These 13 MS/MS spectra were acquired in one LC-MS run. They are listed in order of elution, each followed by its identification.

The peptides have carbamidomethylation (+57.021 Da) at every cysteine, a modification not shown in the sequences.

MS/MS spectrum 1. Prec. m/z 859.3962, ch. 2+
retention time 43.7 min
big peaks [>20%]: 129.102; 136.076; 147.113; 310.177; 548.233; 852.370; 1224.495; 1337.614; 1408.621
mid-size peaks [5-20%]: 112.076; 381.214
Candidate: RYTENGMNEELAYK (0.90)
Formula: C73H112N20O26S
Intensity explained: 92%
Bonds covered: 6 of 13
From protein: Ketol-acid reductoisomerase, chloroplastic (A0A3Q7HC76)
Taxon: Solanum lycopersicum
Assignments:
| m/z | ion |
|---|---|
| 129.102 | y1-18 |
| 136.076 | imm(Y) |
| 147.113 | y1 |
| 310.177 | y2 |
| 381.214 | y3 |
| 548.233 | b9^2+ |
| 852.370 | b7 |
| 1224.495 | b10 |
| 1408.621 | b12 |

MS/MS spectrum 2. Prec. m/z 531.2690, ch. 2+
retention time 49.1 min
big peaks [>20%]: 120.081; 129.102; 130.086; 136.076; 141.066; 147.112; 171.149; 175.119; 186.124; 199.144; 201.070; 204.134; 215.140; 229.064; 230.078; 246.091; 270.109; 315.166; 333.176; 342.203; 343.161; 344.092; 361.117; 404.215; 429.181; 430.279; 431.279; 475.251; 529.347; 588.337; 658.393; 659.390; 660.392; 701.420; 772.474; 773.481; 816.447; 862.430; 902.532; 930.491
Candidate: MNDLLAAEGK (0.99)
Formula: C44H76N12O16S
Intensity explained: 59%
Bonds covered: 9 of 9
From protein: RNA helicase (LOC101244494, A0A3Q7GY20)
Taxon: Solanum lycopersicum
Assignments:
| m/z | ion |
|---|---|
| 129.102 | y1-18 |
| 130.086 | y1-17 |
| 147.112 | y1 |
| 186.124 | y2-18 |
| 204.134 | y2 |
| 229.064 | b2-17 |
| 230.078 | internal ND |
| 246.091 | b2 |
| 315.166 | y3-18 |
| 333.176 | y3 |
| 342.203 | internal DLL |
| 343.161 | internal NDL |
| 344.092 | b3-17 |
| 361.117 | b3 |
| 404.215 | y4 |
| 475.251 | y5 |
| 588.337 | y6 |
| 701.420 | y7 |
| 816.447 | y8 |
| 930.491 | y9 |

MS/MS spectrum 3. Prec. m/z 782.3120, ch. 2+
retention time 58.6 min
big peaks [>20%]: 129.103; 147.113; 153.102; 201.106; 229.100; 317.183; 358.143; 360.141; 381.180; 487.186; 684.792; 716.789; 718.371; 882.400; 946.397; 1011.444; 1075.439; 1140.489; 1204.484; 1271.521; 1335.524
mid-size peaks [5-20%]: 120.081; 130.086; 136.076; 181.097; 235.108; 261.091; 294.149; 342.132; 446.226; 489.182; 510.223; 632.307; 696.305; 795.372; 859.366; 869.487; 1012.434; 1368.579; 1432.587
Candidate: MPMEESYWESM(+15.99)K (0.99)
Formula: C67H98N14O23S3
Intensity explained: 83%
Bonds covered: 11 of 11
Assignments:
| m/z | ion |
|---|---|
| 129.103 | y1-18 |
| 130.086 | y1-17 |
| 136.076 | imm(Y) |
| 147.113 | y1 |
| 201.106 | a2 |
| 229.100 | b2 |
| 261.091 | internal ME |
| 294.149 | y2 |
| 317.183 | y3-64 |
| 342.132 | b3-18 |
| 358.143 | internal PME |
| 360.141 | b3 |
| 381.180 | y3 |
| 446.226 | y4-64 |
| 487.186 | internal PMEE |
| 489.182 | b4 |
| 510.223 | y4 |
| 632.307 | y5-64 |
| 684.792 | y11-64^2+ |
| 696.305 | y5 |
| 716.789 | y11^2+ |
| 795.372 | y6-64 |
| 859.366 | y6 |
| 882.400 | y7-64 |
| 946.397 | y7 |
| 1011.444 | y8-64 |
| 1075.439 | y8 |
| 1140.489 | y9-64 |
| 1204.484 | y9 |
| 1271.521 | y10-64 |
| 1335.524 | y10 |
| 1368.579 | y11-64 |
| 1432.587 | y11 |

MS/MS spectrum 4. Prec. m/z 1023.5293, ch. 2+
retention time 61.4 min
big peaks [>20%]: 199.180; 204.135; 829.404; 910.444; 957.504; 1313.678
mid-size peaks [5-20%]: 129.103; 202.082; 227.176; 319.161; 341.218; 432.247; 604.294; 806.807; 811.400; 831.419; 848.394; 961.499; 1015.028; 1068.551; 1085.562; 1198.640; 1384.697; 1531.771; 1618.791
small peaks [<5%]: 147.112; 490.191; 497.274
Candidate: LINSSFADLQKPQGDLDGK (0.99)
Formula: C89H144N24O31
Intensity explained: 93%
Bonds covered: 15 of 18
From protein: Delta-1-pyrroline-5-carboxylate synthase (LOC101244293, A0A3Q7GTM3)
Taxon: Solanum lycopersicum
Assignments:
| m/z | ion |
|---|---|
| 129.103 | y1-18 |
| 147.112 | y1 |
| 199.180 | a2 |
| 202.082 | internal NS |
| 204.135 | y2 |
| 227.176 | b2 |
| 319.161 | y3 |
| 341.218 | b3 |
| 432.247 | y4 |
| 497.274 | b5-18 |
| 604.294 | y6 |
| 811.400 | y8-18 |
| 829.404 | y8 |
| 910.444 | y17^2+ |
| 957.504 | y9 |
| 961.499 | b9 |
| 1015.028 | prec-17^2+ |
| 1085.562 | y10 |
| 1198.640 | y11 |
| 1313.678 | y12 |
| 1384.697 | y13 |
| 1531.771 | y14 |
| 1618.791 | y15 |

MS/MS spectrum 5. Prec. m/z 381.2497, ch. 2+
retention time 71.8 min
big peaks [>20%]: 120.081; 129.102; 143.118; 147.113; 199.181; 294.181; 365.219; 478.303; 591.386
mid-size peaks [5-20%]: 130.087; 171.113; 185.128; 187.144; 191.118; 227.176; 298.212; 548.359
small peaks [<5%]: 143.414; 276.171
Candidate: GLIIAFK (0.99)
Formula: C38H64N8O8
Intensity explained: 94%
Bonds covered: 5 of 6
From protein: La protein 1 (LOC101259467, A0A3Q7HPT6)
Taxon: Solanum lycopersicum
Assignments:
| m/z | ion |
|---|---|
| 120.081 | imm(F) |
| 129.102 | y1-18 |
| 130.087 | y1-17 |
| 143.118 | a2 |
| 147.113 | y1 |
| 171.113 | b2 |
| 185.128 | internal IA |
| 199.181 | internal LI-28 |
| 227.176 | internal LI |
| 276.171 | y2-18 |
| 294.181 | y2 |
| 298.212 | internal IIA |
| 365.219 | y3 |
| 478.303 | y4 |
| 591.386 | y5 |

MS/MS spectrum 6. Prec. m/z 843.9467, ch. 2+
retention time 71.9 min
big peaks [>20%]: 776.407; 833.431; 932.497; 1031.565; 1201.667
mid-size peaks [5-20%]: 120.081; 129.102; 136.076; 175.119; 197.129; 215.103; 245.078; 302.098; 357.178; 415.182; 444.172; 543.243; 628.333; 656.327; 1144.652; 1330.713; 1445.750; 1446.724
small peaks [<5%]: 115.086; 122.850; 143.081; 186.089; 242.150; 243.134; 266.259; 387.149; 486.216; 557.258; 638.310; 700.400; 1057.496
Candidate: AAVDEGIVVGGGCTLLR (0.99)
Formula: C71H123N21O24S
Intensity explained: 83%
Bonds covered: 10 of 16
From protein: RuBisCO large subunit-binding protein subunit beta, chloroplastic (A0A3Q7FWZ9)
Taxon: Solanum lycopersicum
Assignments:
| m/z | ion |
|---|---|
| 115.086 | a2 |
| 143.081 | b2 |
| 175.119 | y1 |
| 215.103 | internal VD |
| 242.150 | b3 |
| 245.078 | internal DE |
| 302.098 | internal DEG |
| 357.178 | b4 |
| 415.182 | internal AVDE |
| 486.216 | b5 |
| 543.243 | b6 |
| 628.333 | a7 |
| 638.310 | b7-18 |
| 656.327 | b7 |
| 776.407 | y7 |
| 833.431 | y8 |
| 932.497 | y9 |
| 1031.565 | y10 |
| 1144.652 | y11 |
| 1201.667 | y12 |
| 1330.713 | y13 |
| 1445.750 | y14 |

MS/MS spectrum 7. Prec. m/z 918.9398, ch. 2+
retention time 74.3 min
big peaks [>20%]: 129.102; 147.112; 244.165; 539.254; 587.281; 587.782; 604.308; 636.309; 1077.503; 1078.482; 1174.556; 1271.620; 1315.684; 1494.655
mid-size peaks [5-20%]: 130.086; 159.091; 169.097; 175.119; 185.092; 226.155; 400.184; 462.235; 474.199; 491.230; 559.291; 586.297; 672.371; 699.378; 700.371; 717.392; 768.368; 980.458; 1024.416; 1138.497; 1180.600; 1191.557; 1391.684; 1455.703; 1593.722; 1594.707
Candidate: AGMSYFHETIWNGVPK (0.90)
Formula: C85H121N21O23S
Intensity explained: 32%
Bonds covered: 6 of 15
From protein: Phosphoenolpyruvate carboxylase (ppc2, A0A3Q7HGM6)
Taxon: Solanum lycopersicum
Assignments:
| m/z | ion |
|---|---|
| 129.102 | y1-18 |
| 130.086 | y1-17 |
| 147.112 | y1 |
| 159.091 | imm(W) |
| 226.155 | y2-18 |
| 244.165 | y2 |
| 700.371 | y6 |
| 1024.416 | b9 |
| 1180.600 | y10 |
| 1494.655 | b13 |
| 1593.722 | b14 |

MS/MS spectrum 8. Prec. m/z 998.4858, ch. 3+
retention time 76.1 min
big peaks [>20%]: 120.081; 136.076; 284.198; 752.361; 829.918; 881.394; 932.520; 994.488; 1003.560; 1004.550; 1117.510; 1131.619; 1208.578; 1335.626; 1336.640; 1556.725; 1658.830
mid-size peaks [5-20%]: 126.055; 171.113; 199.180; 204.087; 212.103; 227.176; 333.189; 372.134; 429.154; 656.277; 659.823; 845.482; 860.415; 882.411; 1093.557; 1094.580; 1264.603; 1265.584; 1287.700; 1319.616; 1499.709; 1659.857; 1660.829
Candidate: KPAESEFAQEFAPNCGVQASSLAQITGR (0.90)
Formula: C128H201N37O44S
Intensity explained: 63%
Bonds covered: 10 of 27
From protein: Uncharacterized protein (LOC101261728, A0A3Q7HF41)
Taxon: Solanum lycopersicum
Assignments:
| m/z | ion |
|---|---|
| 120.081 | imm(F) |
| 212.103 | internal PN |
| 333.189 | y3 |
| 372.134 | internal PNC |
| 429.154 | internal PNCG |
| 829.918 | y16^2+ |
| 845.482 | y8 |
| 860.415 | b8 |
| 932.520 | y9 |
| 994.488 | y19-18^2+ |
| 1003.560 | y10 |
| 1117.510 | b10 |
| 1131.619 | y11 |
| 1264.603 | b11 |
| 1265.584 | b24-18^2+ |
| 1287.700 | y13 |
| 1335.626 | b12 |
| 1336.640 | b12 M+1 |
| 1658.830 | y16 |

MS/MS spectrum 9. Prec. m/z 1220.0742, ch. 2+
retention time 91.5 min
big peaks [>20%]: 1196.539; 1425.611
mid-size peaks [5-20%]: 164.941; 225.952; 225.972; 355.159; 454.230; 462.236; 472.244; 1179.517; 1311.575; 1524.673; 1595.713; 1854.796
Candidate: GIDSVICVAVNDPYTMNGWAEK (0.90)
Formula: C106H163N27O35S2
Intensity explained: 86%
Bonds covered: 7 of 21
From protein: Glutaredoxin-dependent peroxiredoxin (LOC101251323, A0A3Q7EHP3)
Taxon: Solanum lycopersicum
Assignments:
| m/z | ion |
|---|---|
| 355.159 | b4-18 |
| 454.230 | b5-18 |
| 472.244 | b5 |
| 1179.517 | y10-17 |
| 1196.539 | y10 |
| 1311.575 | y11 |
| 1425.611 | y12 |
| 1524.673 | y13 |
| 1595.713 | y14 |
| 1854.796 | y16 |

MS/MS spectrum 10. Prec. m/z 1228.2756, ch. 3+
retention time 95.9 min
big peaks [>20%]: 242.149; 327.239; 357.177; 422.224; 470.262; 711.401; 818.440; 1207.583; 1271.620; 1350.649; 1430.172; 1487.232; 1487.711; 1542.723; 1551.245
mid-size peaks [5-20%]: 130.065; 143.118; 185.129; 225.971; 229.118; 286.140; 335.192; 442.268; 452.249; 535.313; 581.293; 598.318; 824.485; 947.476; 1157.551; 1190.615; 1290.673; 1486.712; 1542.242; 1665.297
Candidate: LAGIDLQICSAQVTESTDFTELTNKEPWLSSTK (0.90)
Formula: C160H256N40O57S
Intensity explained: 62%
Bonds covered: 12 of 32
From protein: ATP citrate synthase (LOC101261460, A0A3Q7EPC2)
Taxon: Solanum lycopersicum
Assignments:
| m/z | ion |
|---|---|
| 185.129 | b2 |
| 229.118 | internal ID |
| 242.149 | b3 |
| 286.140 | internal GID |
| 335.192 | y3 |
| 357.177 | internal DLQ |
| 422.224 | y4 |
| 442.268 | a5 |
| 452.249 | b5-18 |
| 470.262 | b5 |
| 535.313 | y5 |
| 711.401 | b7 |
| 818.440 | y7 |
| 824.485 | b8 |
| 947.476 | y8 |
| 1157.551 | y20^2+ |
| 1290.673 | y11 |
| 1430.172 | y25^2+ |
| 1486.712 | y26^2+ |
| 1542.242 | y27-17^2+ |

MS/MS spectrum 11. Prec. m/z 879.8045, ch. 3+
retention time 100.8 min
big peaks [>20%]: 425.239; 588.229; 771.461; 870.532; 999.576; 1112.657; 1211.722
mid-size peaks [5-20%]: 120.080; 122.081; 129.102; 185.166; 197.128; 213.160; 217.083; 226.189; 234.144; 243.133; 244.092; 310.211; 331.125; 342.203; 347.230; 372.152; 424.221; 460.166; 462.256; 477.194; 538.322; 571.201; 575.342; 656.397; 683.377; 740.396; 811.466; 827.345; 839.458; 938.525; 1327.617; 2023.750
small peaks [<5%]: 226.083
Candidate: SENEQPAATTLQGVVLEVPVIDLSK (0.99)
Formula: C115H193N29O41
Intensity explained: 86%
Bonds covered: 15 of 24
From protein: Fe2OG dioxygenase domain-containing protein (LOC101249699, A0A3Q7JJW7)
Taxon: Solanum lycopersicum
Assignments:
| m/z | ion |
|---|---|
| 129.102 | y1-18 |
| 185.166 | internal VL-28 |
| 197.128 | internal VP |
| 213.160 | internal VL |
| 217.083 | b2 |
| 226.083 | internal EN-18 |
| 234.144 | y2 |
| 243.133 | internal LE |
| 244.092 | internal EN |
| 310.211 | internal PVI |
| 331.125 | b3 |
| 342.203 | internal VLE |
| 347.230 | y3 |
| 372.152 | internal NEQ |
| 425.239 | internal EVPV |
| 460.166 | b4 |
| 462.256 | y4 |
| 538.322 | internal PVIDL |
| 571.201 | b5-17 |
| 575.342 | y5 |
| 588.229 | b5 |
| 656.397 | y6-18 |
| 771.461 | y7 |
| 827.345 | b8 |
| 870.532 | y8 |
| 999.576 | y9 |
| 1112.657 | y10 |
| 1211.722 | y11 |
| 1327.617 | b13 |

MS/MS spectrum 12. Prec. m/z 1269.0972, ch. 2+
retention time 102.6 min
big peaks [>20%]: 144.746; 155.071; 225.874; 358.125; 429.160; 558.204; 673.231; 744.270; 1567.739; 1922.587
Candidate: (+42.01)-ADEAEDAILAYLKDNDEISNSAK (0.90)
Formula: C107H169N27O44
Intensity explained: 71%
Bonds covered: 6 of 22
From protein: phenylalanine--tRNA ligase (LOC101268820, A0A3Q7FAJ4)
Taxon: Solanum lycopersicum
Assignments:
| m/z | ion |
|---|---|
| 358.125 | b3 |
| 429.160 | b4 |
| 558.204 | b5 |
| 673.231 | b6 |
| 744.270 | b7 |
| 1567.739 | y14 |

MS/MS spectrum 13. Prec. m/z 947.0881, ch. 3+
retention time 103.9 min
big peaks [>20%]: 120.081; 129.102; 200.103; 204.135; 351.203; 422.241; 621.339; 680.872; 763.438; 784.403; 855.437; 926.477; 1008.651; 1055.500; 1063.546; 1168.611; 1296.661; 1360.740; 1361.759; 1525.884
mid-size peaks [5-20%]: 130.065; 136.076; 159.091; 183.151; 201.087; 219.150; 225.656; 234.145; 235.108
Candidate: AQGDCGACWTFSTTGALEAAYAQAFGK (0.90)
Formula: C123H179N33O41S2
Intensity explained: 56%
Bonds covered: 10 of 26
From protein: Cysteine proteinase 3 (LOC101252200, A0A3Q7H8G2)
Taxon: Solanum lycopersicum
Assignments:
| m/z | ion |
|---|---|
| 120.081 | imm(F) |
| 129.102 | y1-18 |
| 136.076 | imm(Y) |
| 159.091 | imm(W) |
| 200.103 | b2 |
| 201.087 | internal EA |
| 204.135 | y2 |
| 235.108 | internal FS |
| 351.203 | y3 |
| 422.241 | y4 |
| 621.339 | y6 |
| 784.403 | y7 |
| 855.437 | y8 |
| 926.477 | y9 |
| 1168.611 | y11 |
| 1296.661 | y13 |

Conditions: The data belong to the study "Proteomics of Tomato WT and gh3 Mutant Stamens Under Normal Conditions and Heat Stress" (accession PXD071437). Sample organism: Solanum lycopersicum. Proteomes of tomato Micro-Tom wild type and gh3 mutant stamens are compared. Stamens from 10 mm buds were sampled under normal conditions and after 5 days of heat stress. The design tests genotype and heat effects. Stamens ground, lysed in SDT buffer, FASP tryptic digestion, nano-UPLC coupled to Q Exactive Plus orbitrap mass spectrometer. Conditions of this sample: strain: Micro-Tom; material: stamens from 10 mm floral buds. Digestion enzyme: trypsin.